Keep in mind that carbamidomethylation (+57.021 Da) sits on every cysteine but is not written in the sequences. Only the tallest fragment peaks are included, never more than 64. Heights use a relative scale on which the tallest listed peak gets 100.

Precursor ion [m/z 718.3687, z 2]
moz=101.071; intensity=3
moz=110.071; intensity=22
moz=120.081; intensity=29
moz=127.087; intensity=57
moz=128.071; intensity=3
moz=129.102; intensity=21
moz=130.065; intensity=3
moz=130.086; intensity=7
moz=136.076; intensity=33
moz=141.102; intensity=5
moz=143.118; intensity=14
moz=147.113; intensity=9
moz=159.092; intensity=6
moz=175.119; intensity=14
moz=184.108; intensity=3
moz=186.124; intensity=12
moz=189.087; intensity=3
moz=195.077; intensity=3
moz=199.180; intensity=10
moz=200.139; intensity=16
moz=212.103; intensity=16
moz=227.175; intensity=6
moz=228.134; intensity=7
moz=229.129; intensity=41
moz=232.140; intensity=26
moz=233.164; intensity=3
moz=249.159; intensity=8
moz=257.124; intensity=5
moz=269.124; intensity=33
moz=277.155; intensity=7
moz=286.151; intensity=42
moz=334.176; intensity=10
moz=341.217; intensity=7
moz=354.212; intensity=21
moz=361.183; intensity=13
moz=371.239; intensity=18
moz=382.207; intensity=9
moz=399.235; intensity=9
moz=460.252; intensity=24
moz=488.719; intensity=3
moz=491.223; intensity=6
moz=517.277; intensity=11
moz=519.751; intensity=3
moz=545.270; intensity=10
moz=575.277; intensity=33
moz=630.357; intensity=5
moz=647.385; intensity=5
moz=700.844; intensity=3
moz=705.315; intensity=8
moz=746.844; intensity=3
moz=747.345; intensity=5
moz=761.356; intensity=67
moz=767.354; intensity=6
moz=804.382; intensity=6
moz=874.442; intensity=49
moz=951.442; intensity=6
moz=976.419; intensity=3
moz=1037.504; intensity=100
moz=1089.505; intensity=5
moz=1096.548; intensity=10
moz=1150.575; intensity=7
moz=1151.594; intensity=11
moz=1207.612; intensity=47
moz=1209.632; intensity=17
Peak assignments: 175.119 (y1+); 232.140 (y2+); 361.183 (y3+); 460.252 (y4+); 575.277 (y5+); 761.356 (y6+); 874.442 (y7+); 1037.504 (y8+); 1207.612 (y10+); 229.129 (b2+); 286.151 (b3+); 399.235 (b4+); 212.103 (b2-NH3+); 269.124 (b3-NH3+); 382.207 (b4-NH3+); 545.270 (b5-NH3+); 371.239 (a4+); 186.124 (internal KG); 249.159 (internal IY-CO); 277.155 (internal IY); 334.176 (internal GIY); 136.076 (immonium Y); 159.092 (immonium W)
Call: (carb)-GKGIYLWDVEGR 0.99
Theoretical neutral mass: 1434.7256 Da | Error: -1.9 ppm | Intensity explained: 62% | Cleavages seen: 10 of 11 | Taxon: Homo sapiens | Observed mass: 1434.723 Da

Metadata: Source species: Homo sapiens. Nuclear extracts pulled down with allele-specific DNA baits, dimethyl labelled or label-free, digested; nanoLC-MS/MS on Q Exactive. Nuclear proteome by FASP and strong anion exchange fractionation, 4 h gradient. Sample details: strain: LoVo. Cleavage enzyme: trypsin. Fragmentation = HCD.